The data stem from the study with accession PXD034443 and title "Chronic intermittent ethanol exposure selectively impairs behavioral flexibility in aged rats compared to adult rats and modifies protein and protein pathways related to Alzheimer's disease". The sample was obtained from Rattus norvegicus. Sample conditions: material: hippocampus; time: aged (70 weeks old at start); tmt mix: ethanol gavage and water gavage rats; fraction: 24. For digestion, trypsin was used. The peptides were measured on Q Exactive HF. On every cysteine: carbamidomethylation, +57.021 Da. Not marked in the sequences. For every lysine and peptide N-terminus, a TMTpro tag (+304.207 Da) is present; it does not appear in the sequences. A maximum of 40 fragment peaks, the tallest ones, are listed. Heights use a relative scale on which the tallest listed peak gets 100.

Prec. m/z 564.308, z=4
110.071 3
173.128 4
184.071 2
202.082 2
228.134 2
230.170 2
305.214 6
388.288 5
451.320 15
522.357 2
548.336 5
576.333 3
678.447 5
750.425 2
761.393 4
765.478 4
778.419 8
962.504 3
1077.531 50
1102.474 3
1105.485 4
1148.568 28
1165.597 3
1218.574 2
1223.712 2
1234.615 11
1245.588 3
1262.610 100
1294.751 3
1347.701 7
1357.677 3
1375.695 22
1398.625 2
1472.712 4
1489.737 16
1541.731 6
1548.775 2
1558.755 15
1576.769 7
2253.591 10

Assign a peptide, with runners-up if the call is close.
RDAMPSDANLNSINK
Match probability: 99%
Lower-ranked matches: none

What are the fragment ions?
int. NS-H2O (184.071), int. NS (202.082), int. NL (228.134), whole tag (305.214), y1 (451.320), y2-NH3 (548.336), y3 (678.447), a4 (750.425), b4-NH3 (761.393), y4 (765.478), b4 (778.419), b6 (962.504), b7 (1077.531), b8 (1148.568), a9 (1234.615), b9-NH3 (1245.588), b9 (1262.610), a10 (1347.701), b10-H2O (1357.677), b10 (1375.695), b11-NH3 (1472.712), b11 (1489.737), a12 (1548.775), b12-H2O (1558.755), b12 (1576.769)

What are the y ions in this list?
y1, y3 and y4.